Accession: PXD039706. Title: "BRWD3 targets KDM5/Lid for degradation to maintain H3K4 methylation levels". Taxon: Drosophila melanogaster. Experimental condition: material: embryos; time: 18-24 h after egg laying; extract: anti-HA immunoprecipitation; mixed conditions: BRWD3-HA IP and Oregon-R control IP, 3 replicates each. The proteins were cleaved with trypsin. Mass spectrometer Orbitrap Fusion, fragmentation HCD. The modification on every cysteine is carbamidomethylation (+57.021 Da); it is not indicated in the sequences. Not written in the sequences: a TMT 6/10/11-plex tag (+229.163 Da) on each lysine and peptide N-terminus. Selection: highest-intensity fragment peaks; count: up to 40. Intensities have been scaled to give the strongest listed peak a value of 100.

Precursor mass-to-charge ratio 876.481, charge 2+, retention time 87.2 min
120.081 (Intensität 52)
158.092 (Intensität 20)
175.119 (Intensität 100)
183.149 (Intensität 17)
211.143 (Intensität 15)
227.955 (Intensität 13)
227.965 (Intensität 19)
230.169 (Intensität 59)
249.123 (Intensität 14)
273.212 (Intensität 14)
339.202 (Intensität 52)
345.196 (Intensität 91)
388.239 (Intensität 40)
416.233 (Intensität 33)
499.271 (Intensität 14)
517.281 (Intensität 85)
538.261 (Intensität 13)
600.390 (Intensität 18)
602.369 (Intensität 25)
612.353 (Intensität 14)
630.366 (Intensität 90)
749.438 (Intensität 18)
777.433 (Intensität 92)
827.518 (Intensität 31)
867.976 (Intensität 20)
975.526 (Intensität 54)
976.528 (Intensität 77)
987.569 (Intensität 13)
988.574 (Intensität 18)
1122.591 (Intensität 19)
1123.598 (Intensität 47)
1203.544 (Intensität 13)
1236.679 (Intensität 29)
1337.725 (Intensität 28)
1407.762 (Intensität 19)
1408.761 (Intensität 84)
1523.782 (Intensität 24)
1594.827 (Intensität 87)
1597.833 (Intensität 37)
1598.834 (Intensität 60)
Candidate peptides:
#1 DATLFPLQVSFER, very high, 99%
Share of listed intensity explained: 60%; Measured neutral mass: 1750.947 Da; Order not fixed by the main ion series: P6-L7, Q8-V9, S10-E12
Labelled peaks: 120.081 immonium F | 158.092 y1-NH3 | 175.119 y1 | 183.149 int PL-CO | 211.143 int PL | 230.169 tag ion | 339.202 int PLQ | 345.196 b1 | 388.239 a2 | 416.233 b2 | 499.271 b3-H2O | 517.281 b3 | 538.261 y4 | 602.369 a4 | 612.353 b4-H2O | 630.366 b4 | 749.438 a5 | 777.433 b5 | 975.526 y8 | 987.569 b7 | 1122.591 y9 | 1407.762 y12